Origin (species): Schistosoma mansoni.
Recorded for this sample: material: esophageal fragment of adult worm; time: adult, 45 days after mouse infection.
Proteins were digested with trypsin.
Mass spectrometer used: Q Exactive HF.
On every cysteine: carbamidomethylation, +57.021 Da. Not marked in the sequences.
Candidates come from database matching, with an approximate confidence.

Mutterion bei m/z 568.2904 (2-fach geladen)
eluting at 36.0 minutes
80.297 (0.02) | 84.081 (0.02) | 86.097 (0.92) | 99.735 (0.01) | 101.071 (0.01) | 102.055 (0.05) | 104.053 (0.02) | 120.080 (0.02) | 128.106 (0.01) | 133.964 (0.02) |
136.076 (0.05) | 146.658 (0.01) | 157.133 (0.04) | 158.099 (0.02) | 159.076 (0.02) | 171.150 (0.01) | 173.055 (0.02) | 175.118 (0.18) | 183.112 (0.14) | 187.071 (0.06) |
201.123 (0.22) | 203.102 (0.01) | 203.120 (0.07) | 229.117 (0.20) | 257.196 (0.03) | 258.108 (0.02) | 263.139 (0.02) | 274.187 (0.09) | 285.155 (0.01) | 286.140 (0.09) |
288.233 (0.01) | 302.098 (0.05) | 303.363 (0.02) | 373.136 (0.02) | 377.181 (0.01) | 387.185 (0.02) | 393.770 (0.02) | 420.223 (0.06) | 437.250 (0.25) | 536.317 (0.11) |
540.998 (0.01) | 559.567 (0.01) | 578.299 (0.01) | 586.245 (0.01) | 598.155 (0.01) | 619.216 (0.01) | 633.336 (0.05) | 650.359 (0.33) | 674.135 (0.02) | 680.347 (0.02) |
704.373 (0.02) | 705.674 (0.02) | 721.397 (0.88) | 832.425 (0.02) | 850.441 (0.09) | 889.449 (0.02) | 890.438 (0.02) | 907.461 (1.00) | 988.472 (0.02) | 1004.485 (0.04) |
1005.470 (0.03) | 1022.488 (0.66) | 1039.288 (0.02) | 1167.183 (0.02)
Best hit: LDGEANVYVR (almost certain)
Chemical formula: C49H78N14O17 | Theoretical neutral mass: 1134.5669 Da | Backbone bonds with an ion: 9 of 9 | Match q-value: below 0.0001 | Source protein: Aha1_N domain-containing protein (G4V7D8) | Protein positions: 64-73
What each peak is: 86.097 imm(L/I) | 102.055 imm(E) | 136.076 imm(Y) | 159.076 GE-28 internal | 173.055 DG internal | 175.118 y1 | 187.071 GE internal | 201.123 a2 | 229.117 b2 | 258.108 GEA internal | 263.139 VY internal | 274.187 y2 | 285.155 ANV internal | 286.140 b3 | 302.098 DGE internal | 373.136 DGEA internal | 377.181 NVY internal | 420.223 y3-17 | 437.250 y3 | 536.317 y4 | 633.336 y5-17 | 650.359 y5 | 704.373 y6-17 | 721.397 y6 | 832.425 y7-18 | 850.441 y7 | 889.449 y8-18 | 890.438 y8-17 | 907.461 y8 | 1004.485 y9-18 | 1005.470 y9-17 | 1022.488 y9